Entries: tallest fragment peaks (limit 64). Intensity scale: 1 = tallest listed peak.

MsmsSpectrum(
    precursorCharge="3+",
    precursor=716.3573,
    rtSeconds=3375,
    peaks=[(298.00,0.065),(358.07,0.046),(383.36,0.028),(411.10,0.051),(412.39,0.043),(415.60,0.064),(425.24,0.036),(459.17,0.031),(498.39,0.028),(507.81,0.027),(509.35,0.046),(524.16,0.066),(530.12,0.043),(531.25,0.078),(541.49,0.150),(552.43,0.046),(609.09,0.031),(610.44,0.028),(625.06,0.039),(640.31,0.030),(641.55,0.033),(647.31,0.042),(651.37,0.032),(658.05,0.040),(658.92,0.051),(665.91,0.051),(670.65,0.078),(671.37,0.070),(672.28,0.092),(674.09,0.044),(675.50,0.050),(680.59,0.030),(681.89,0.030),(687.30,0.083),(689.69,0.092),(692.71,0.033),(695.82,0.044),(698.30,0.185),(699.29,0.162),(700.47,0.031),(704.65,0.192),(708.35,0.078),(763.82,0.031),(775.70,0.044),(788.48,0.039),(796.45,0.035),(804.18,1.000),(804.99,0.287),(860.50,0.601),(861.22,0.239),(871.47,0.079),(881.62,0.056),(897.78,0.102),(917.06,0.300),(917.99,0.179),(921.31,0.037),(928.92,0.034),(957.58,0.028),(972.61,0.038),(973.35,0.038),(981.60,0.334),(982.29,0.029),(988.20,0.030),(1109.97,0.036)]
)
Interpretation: ANELLGADFAWFDVEGHKK
Probability correct: 90%
Chemical formula: C99H143N25O29
Error: +0.8 ppm
Cleavages seen: 5 of 18
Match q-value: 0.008
Interpreted peaks: [(412.39, "y3"), (541.49, "b5"), (651.37, "b7-H2O"), (804.18, "y14++"), (860.50, "y15++"), (917.06, "y16++"), (981.60, "y17++")]

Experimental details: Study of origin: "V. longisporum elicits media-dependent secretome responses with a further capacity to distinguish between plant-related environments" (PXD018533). Organism(s): Verticillium longisporum. Sample conditions: strain: Vl43; material: culture supernatant (exoproteome); medium: simulated xylem medium; time: 4 days in test medium after 4 days pre-culture. The protease used was trypsin. Instrument and fragmentation method: LTQ Orbitrap Velos, CID. Fragments were measured at unit resolution, so match them within 0.5 m/z.